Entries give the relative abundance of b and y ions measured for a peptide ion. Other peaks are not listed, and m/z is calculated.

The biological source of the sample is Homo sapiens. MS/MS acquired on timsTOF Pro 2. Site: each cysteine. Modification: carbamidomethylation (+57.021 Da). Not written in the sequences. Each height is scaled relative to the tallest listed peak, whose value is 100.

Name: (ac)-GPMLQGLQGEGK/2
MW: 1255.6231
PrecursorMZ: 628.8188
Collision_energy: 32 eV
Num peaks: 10
333.177 44 y3
390.198 87 y4
518.257 92 y5
626.297 100 b6
631.341 69 y6
739.381 90 b7
867.439 46 b8
924.461 90 b9
1053.503 62 b10
1110.525 75 b11

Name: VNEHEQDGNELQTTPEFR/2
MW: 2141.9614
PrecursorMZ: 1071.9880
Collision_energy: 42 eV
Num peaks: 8
322.187 100 y2
480.220 23 b4
548.283 48 y4
609.263 68 b5
649.330 23 y5
750.378 55 y6
852.348 93 b7
878.437 25 y7

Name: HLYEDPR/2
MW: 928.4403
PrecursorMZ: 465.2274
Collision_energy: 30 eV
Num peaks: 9
251.150 34 b2
272.172 100 y2
387.199 27 y3
414.214 15 b3
516.241 19 y4
543.256 28 b4
658.283 68 b5
679.305 31 y5
792.389 26 y6

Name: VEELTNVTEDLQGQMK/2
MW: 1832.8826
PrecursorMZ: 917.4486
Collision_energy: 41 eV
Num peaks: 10
358.161 72 b3
591.292 100 y5
686.336 22 b6
785.404 15 b7
819.403 35 y7
886.452 40 b8
948.445 34 y8
1049.493 18 y9
1148.562 32 y10
1262.604 66 y11